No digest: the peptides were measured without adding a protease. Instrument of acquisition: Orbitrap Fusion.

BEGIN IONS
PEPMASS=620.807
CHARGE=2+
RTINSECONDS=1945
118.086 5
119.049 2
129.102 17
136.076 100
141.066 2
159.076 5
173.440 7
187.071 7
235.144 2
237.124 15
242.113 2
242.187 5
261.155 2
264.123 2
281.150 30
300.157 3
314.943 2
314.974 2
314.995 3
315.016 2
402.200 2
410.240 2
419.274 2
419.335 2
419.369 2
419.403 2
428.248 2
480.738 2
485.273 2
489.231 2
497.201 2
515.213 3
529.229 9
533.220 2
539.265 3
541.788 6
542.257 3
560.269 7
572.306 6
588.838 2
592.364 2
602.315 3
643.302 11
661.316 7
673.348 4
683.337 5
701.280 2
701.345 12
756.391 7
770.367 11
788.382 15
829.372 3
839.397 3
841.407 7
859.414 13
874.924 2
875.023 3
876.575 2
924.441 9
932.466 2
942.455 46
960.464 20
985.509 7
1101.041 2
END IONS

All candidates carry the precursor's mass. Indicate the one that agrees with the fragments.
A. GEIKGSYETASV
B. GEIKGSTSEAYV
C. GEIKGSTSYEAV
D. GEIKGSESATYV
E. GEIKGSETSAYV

Option D.

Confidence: 99%
Fragment ions: y(1) at 118.086; imm. Y at 136.076; a(2) at 159.076; b(2) at 187.071; IK internal at 242.187; y(2) at 281.150; b(3) at 300.157; KGSE internal at 402.200; b(4)-H2O at 410.240; b(4) at 428.248; b(10)^2 at 480.738; b(5) at 485.273; b(6) at 572.306; a(7) at 673.348; b(7)-H2O at 683.337; b(7) at 701.345; b(8)-H2O at 770.367; b(8) at 788.382; b(9)-H2O at 841.407; b(9) at 859.414; y(9)-NH3 at 924.441; a(10) at 932.466; b(10)-H2O at 942.455; b(10) at 960.464